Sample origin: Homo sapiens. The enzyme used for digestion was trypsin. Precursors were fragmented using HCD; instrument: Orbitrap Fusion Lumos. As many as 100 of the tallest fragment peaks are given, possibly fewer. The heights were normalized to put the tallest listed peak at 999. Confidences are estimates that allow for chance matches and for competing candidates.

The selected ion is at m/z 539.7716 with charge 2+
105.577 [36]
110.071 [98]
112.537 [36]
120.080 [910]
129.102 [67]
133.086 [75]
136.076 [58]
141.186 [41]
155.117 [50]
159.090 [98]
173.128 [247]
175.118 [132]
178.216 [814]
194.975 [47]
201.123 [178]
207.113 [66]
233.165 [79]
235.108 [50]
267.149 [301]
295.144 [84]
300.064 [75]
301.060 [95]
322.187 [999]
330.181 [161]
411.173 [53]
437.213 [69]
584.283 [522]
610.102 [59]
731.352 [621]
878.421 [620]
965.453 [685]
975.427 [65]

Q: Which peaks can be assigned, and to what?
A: 175.118 y1 +R | 322.187 y2 +F | 437.213 y3 +D | 584.283 y4 +F | 731.352 y5 +F | 878.421 y6 +F | 965.453 y7 +S | 201.123 b2 +LS | 330.181 b3-H2O | 173.128 a2 | 207.113 int. SF-CO | 235.108 int. SF | 267.149 int. FF-CO | 295.144 int. FF | 120.080 imm F

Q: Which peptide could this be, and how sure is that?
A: LSFFFDFR
Certainty: secure

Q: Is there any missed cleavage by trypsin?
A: It has none.